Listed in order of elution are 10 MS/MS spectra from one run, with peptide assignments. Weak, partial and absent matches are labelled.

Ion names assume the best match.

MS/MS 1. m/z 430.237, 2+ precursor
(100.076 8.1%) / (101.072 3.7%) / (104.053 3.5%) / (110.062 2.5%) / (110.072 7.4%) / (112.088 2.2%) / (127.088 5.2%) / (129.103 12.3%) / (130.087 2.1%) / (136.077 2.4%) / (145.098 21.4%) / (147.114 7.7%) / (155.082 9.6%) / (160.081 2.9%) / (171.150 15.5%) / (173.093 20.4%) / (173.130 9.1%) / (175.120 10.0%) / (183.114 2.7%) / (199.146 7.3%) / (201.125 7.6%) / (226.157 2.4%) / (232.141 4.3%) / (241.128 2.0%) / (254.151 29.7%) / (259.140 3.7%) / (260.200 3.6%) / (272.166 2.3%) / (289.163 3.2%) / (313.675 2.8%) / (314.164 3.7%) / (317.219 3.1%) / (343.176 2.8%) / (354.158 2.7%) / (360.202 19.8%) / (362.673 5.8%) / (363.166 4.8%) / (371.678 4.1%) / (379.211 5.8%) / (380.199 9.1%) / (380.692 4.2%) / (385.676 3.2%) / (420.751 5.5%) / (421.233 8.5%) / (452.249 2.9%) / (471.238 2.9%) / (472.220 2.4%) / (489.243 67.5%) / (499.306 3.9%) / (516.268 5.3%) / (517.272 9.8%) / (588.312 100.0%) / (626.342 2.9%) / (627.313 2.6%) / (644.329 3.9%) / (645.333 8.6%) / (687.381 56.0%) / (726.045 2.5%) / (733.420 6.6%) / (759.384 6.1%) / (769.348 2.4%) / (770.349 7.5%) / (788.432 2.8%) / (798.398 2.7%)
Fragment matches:
y1 +R: 175.12
y2 +N: 289.16
y3 +A: 360.20
y4 +E: 489.24
y5 +V: 588.31
y6 +V: 687.38
y7 +T: 788.43
b2 +AT: 173.09
y3-NH3: 343.18
y4-H2O: 471.24
y4-NH3: 472.22
b2-H2O: 155.08
b3-H2O: 254.15
a2: 145.10
prec-H2O 2+: 421.23
VV-CO internal: 171.15
TV-CO internal: 173.13
TV-H2O internal: 183.11
VV internal: 199.15
TV internal: 201.13
Imm-R-NH3: 112.09
Possible peptides:
#1 ATVVEANR | 0.98
Mods: none
Explained intensity: 67%

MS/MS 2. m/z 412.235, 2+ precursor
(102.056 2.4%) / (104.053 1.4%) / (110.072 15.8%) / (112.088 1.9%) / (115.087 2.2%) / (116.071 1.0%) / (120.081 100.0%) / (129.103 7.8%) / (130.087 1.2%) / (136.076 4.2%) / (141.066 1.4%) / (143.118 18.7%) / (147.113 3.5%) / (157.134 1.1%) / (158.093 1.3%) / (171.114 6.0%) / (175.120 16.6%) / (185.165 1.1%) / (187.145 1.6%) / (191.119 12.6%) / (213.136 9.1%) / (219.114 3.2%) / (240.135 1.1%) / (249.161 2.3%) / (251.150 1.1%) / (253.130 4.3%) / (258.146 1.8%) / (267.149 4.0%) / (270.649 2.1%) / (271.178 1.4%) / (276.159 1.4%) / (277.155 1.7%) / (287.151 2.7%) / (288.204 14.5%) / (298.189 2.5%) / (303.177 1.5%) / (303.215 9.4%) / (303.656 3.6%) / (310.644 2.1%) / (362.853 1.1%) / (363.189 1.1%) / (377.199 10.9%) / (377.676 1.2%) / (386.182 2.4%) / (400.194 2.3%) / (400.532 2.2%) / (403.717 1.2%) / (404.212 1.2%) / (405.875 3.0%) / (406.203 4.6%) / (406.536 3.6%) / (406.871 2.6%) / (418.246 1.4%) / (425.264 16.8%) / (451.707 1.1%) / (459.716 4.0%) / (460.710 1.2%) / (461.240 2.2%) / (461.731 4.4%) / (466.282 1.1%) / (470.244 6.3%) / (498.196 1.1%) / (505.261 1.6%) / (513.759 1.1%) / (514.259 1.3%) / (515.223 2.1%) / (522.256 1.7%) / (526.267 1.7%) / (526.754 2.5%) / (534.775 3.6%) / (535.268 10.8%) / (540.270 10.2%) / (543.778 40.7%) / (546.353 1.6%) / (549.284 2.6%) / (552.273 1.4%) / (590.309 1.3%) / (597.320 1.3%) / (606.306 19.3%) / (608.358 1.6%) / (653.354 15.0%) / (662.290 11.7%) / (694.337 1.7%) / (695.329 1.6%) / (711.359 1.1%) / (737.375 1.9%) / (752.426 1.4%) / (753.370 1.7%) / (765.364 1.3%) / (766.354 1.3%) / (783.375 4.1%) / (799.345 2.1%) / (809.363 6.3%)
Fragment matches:
y1 +K: 147.11
y2 +E: 276.16
y3 +T: 377.20
y4 +Y: 540.27
y5 +I: 653.35
y6 +V: 752.43
b2 +AV: 171.11
y1-H2O: 129.10
y1-NH3: 130.09
y2-H2O: 258.15
y4-H2O: 522.26
a2: 143.12
prec-NH3 2+: 403.72
Imm-E: 102.06
Imm-Y: 136.08
Possible peptides:
#1 AVIYTEK | 0.95
Mods: none
Explained intensity: 17%
Likely also present: FFRENDHIR, charge 3, m/z 411.88; its peaks: y1 175.12, y2 288.20, y3 425.26, b5 694.34, y6 783.38, b6 809.36

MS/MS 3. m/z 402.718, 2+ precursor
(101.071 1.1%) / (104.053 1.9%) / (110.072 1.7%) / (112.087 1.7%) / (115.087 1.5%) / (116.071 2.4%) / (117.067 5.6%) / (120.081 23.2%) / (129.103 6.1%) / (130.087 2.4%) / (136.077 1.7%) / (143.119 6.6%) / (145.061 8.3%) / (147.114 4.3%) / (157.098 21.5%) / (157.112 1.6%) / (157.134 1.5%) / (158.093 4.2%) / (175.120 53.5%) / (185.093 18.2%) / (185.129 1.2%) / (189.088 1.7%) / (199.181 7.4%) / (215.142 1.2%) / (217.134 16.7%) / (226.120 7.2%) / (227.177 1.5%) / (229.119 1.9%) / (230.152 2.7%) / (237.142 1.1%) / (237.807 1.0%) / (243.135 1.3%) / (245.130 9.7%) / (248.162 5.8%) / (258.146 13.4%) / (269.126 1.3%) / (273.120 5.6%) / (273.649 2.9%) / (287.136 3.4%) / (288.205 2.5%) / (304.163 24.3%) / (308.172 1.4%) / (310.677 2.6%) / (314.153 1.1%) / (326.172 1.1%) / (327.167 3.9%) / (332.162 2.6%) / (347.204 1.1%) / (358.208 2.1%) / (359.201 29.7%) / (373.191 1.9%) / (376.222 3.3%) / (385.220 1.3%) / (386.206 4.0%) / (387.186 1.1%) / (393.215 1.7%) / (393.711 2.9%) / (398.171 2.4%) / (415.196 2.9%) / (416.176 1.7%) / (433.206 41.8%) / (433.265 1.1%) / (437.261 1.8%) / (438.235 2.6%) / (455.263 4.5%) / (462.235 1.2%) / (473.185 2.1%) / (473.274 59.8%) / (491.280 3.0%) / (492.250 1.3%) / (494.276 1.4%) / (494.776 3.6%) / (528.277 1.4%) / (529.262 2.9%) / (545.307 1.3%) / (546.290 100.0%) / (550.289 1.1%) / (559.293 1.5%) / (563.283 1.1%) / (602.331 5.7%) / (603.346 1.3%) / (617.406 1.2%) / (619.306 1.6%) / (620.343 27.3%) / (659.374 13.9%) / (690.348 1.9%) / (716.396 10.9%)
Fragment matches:
y1 +R: 175.12
y2 +E: 304.16
y3 +E: 433.21
y4 +I: 546.29
y4 2+: 273.65
y5 +I: 659.37
y6 +G: 716.40
b2 +SG: 145.06
b3 +I: 258.15
y1-NH3: 158.09
y2-NH3: 287.14
y3-H2O: 415.20
y3-NH3: 416.18
y4-H2O: 528.28
y4-NH3: 529.26
a2: 117.07
a3: 230.15
prec-H2O 2+: 393.22
II-CO internal: 199.18
IE-CO internal: 215.14
II internal: 227.18
IE internal: 243.14
Imm-R-NH3: 112.09
Possible peptides:
#1 SGIIEER as its M+1 isotope | 0.90
Mods: none
Explained intensity: 48%

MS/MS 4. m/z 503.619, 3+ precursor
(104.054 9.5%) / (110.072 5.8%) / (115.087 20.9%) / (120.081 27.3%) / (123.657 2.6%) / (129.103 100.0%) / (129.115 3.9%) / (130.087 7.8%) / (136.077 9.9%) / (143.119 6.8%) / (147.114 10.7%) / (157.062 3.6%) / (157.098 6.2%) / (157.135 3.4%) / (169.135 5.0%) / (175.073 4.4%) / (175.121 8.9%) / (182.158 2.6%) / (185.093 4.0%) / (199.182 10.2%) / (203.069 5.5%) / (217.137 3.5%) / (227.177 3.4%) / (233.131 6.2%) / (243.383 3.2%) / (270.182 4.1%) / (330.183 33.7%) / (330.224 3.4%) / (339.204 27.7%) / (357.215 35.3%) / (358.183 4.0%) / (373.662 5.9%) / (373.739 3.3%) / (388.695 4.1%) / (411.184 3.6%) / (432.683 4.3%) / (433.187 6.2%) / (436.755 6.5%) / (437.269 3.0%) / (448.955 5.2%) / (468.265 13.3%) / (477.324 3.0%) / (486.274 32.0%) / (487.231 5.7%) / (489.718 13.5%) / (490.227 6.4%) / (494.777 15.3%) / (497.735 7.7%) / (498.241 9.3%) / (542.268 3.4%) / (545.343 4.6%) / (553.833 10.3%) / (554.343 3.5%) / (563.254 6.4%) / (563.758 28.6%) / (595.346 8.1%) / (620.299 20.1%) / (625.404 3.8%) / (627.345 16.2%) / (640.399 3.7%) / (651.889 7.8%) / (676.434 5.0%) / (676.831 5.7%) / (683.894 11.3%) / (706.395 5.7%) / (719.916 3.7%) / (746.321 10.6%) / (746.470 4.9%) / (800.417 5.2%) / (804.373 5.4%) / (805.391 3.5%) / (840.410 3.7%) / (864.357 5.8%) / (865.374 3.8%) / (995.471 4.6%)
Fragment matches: none
Possible peptides: unassigned

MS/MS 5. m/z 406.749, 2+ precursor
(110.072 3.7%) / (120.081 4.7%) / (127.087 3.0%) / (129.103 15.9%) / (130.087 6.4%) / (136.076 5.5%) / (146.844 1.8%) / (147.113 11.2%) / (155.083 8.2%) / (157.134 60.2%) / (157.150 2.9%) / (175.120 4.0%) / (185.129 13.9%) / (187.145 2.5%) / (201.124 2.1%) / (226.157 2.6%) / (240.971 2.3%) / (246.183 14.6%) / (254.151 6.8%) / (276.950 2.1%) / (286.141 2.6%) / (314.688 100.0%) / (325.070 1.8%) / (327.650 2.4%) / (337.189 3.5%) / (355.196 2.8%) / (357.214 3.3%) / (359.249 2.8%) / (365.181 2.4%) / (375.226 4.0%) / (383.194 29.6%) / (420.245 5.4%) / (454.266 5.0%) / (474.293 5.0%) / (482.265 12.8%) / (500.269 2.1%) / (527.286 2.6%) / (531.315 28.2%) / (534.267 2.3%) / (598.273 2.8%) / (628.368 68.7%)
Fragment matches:
y1 +K: 147.11
y2 +V: 246.18
y3 +E: 375.23
y4 +V: 474.29
y5 +G: 531.32
y6 +P: 628.37
y6 2+: 314.69
b2 +AL: 185.13
y1-H2O: 129.10
y1-NH3: 130.09
y3-H2O: 357.21
a2: 157.13
PG-CO internal: 127.09
PG internal: 155.08
PGV internal: 254.15
GVE internal: 286.14
PGVE internal: 383.19
PGVEV internal: 482.27
Possible peptides:
#1 ALPGVEVK | 0.98
Mods: none
Explained intensity: 85%

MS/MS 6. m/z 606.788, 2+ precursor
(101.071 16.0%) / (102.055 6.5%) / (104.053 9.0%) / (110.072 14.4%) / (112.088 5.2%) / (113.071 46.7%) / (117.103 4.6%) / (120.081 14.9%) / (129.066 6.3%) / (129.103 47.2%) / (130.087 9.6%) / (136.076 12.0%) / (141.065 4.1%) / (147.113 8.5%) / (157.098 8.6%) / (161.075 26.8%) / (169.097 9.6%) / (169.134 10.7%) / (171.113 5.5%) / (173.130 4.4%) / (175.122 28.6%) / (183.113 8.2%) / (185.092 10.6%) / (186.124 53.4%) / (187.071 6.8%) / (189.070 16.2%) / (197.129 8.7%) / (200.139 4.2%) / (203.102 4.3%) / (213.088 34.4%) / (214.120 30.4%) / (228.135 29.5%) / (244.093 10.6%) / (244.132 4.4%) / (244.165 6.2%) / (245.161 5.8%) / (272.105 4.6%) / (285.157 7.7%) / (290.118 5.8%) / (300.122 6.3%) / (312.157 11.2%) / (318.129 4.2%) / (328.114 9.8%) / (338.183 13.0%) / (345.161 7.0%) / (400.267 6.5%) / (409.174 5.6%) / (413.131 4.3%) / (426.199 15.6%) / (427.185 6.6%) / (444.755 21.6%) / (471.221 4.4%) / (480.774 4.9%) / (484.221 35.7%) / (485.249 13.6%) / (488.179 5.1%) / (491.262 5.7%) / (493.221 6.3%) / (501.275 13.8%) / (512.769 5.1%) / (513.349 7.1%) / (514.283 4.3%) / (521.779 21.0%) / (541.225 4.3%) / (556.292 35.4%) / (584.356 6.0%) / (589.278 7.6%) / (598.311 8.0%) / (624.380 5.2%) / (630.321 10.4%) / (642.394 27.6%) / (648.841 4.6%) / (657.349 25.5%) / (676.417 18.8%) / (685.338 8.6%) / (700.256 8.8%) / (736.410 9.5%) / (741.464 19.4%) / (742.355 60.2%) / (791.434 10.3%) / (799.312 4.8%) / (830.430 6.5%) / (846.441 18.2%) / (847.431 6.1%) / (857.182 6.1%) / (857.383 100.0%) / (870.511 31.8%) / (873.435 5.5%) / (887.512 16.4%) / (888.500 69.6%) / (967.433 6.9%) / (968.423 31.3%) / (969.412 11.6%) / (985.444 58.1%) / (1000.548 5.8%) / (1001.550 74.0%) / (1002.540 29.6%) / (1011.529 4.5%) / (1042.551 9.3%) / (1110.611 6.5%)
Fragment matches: none
Possible peptides: no reliable match

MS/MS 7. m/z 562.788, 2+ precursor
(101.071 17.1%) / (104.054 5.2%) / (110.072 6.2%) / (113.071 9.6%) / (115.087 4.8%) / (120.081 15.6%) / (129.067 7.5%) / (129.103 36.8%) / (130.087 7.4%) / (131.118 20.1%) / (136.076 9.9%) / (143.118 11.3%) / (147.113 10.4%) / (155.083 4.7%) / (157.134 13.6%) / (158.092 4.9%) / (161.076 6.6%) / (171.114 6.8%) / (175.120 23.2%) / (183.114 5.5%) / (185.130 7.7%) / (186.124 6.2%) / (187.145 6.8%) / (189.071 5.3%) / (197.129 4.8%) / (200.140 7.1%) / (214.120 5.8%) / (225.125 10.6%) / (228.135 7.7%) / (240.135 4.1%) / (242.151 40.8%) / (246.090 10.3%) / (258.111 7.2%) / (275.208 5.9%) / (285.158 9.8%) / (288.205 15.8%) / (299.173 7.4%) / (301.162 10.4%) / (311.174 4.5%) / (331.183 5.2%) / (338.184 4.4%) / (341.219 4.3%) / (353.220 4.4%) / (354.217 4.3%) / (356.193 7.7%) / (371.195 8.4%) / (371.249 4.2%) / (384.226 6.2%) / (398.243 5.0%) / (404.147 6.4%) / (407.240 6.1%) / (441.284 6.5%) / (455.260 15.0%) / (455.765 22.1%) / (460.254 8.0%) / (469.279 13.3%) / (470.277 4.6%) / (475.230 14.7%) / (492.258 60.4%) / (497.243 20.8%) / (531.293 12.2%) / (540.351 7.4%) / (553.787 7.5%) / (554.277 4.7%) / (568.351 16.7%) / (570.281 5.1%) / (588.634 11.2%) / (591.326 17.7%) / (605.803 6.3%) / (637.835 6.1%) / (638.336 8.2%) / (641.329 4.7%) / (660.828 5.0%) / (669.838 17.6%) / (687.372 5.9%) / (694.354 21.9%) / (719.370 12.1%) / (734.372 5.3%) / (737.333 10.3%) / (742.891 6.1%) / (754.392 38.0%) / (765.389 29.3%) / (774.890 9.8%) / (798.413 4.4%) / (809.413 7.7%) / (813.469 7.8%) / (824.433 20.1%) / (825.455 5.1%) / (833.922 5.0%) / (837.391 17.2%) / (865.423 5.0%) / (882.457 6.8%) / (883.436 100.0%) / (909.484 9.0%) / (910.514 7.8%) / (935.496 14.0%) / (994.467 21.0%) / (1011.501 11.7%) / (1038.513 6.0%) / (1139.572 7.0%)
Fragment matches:
y1 +R: 175.12
y2 +Y: 338.18
y4 +PG: 492.26
y5 +V: 591.33
y6 +Y: 754.39
y7 +E: 883.44
y8 +Q: 1011.50
b2 +IQ: 242.15
b3 +E: 371.20
y1-NH3: 158.09
y4-NH3: 475.23
y7-H2O: 865.42
y8-NH3: 994.47
y8-H2O 2+: 497.24
b2-NH3: 225.13
prec-H2O 2+: 553.79
prec-NH3 2+: 554.28
Imm-Q: 101.07
Imm-Y: 136.08
Possible peptides:
#1 IQEYVPGYR | 0.90
Mods: none
Explained intensity: 36%
Likely also present: LAGGVAVIQVGAATETEM(+15.99)KEKK, charge 4, m/z 562.31; its peaks: y1 147.11, b2 185.13, y2 275.21, b4 299.17, b5 398.24, b6 469.28, b7 568.35, y8 1038.51, y9 1139.57

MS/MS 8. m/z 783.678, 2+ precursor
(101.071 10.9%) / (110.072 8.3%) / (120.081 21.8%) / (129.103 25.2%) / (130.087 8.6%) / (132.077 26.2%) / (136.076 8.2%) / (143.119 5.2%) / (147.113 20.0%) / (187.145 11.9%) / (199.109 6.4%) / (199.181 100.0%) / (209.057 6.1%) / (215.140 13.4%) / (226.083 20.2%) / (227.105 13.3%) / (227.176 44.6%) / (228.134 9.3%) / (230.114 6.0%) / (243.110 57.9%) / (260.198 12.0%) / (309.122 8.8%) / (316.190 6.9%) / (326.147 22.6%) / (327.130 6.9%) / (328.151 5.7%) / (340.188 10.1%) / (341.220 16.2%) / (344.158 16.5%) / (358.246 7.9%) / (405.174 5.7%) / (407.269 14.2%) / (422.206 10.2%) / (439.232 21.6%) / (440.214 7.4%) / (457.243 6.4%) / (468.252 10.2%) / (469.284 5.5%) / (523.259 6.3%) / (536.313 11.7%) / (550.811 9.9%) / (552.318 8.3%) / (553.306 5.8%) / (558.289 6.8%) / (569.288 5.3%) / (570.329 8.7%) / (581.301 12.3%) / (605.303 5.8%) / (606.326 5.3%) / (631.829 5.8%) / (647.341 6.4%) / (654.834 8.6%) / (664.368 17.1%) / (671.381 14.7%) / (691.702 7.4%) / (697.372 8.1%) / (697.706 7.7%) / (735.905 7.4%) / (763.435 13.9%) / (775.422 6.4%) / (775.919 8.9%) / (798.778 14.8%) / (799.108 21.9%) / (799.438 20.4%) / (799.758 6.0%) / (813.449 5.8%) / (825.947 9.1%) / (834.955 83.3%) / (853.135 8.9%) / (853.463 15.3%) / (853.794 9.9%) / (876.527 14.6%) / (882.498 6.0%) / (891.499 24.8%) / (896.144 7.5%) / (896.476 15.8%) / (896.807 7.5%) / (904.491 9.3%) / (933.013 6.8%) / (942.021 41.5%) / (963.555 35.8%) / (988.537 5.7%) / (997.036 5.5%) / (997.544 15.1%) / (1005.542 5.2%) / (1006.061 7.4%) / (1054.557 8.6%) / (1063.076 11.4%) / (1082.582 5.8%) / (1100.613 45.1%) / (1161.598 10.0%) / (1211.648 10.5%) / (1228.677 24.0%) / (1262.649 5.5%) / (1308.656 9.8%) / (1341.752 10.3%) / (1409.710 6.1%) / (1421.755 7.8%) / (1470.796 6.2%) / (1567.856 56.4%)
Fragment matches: none
Possible peptides: none found
Part of the spectrum fits: IINQTITPEIQHSLVQEFIK, charge 3, m/z 784.44; its peaks: y1 147.11, b2 227.18, y2 260.20, b3 341.22, b5 570.33, y5 664.37, y6 763.44, y8 963.56, y9 1100.61, y11 1341.75, y12 1470.80, y13 1567.86

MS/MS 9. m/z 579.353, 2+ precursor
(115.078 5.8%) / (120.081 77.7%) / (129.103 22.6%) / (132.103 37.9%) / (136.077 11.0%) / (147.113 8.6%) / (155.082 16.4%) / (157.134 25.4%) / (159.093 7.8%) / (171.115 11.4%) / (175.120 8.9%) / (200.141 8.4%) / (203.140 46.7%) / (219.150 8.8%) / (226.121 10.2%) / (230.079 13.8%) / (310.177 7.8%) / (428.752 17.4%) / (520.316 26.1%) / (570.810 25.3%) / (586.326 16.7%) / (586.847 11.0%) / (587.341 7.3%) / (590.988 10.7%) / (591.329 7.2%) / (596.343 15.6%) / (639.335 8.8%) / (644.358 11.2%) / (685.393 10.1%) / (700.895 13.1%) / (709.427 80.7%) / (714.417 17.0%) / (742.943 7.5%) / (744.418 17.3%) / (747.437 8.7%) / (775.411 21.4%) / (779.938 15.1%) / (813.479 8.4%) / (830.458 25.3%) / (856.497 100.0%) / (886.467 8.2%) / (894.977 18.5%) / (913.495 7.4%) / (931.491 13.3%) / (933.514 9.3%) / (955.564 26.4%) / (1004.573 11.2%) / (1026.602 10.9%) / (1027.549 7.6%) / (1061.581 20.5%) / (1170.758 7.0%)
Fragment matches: none
Possible peptides: unidentified

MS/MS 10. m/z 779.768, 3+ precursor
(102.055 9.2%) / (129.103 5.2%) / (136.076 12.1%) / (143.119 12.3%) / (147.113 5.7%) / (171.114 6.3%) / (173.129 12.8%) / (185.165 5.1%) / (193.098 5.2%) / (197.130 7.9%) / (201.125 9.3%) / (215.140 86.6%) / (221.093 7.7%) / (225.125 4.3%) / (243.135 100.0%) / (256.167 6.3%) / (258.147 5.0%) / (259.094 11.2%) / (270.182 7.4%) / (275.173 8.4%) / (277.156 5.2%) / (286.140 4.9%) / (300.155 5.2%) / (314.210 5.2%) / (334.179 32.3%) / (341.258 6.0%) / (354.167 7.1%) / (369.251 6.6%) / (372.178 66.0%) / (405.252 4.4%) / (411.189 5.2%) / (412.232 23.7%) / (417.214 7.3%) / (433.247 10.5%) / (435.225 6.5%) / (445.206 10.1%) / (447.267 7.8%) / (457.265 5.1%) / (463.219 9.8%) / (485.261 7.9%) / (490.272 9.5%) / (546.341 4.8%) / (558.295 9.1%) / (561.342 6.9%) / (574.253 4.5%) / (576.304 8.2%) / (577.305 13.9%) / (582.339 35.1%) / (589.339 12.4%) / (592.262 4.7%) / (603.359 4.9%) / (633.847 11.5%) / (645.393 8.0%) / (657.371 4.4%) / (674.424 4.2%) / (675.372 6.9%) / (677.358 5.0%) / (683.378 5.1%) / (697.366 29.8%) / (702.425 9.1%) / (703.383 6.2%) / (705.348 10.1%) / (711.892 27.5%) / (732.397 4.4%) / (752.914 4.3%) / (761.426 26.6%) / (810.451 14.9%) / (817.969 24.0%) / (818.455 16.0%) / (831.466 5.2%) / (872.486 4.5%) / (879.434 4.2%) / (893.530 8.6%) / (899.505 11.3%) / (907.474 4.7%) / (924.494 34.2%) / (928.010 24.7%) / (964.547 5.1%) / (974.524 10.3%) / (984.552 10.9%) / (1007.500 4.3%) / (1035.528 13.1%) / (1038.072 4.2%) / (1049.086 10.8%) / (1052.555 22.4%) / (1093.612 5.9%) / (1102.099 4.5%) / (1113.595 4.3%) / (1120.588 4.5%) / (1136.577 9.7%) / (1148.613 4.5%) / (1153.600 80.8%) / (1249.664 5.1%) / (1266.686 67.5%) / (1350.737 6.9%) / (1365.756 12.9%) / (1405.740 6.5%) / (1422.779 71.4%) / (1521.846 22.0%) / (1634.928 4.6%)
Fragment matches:
y1 +K: 147.11
y8: 893.53
y8 2+: 447.27
y10 +EA: 1093.61
y13 +GSI: 1350.74
b2 +SI: 201.13
b3 +I: 314.21
y1-H2O: 129.10
y3-NH3: 405.25
y14-H2O 2+: 732.40
b11-H2O: 1113.60
a2: 173.13
Imm-E: 102.06
Possible peptides:
#1 SIIMLNALMGSIEAPGGLFFKK | 0.40

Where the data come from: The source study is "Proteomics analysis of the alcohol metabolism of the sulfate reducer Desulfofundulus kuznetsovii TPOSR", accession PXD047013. The material is from Desulfofundulus sp. TPOSR. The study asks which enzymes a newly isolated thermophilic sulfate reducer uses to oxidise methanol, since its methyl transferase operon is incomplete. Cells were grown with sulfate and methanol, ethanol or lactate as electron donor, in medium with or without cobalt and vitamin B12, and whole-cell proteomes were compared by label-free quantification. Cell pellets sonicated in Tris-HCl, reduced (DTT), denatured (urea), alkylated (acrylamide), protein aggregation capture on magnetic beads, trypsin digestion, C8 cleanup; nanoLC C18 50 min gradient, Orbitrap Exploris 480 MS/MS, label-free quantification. The sample: strain: TPOSR (DSM 110707); genome: GCF_011393055.1; material: cells; treatment: lactate (20 mM) as electron donor; time: mid-exponential phase. The peptides result from digestion with trypsin. Fragmentation: HCD; instrument: Orbitrap Exploris 480.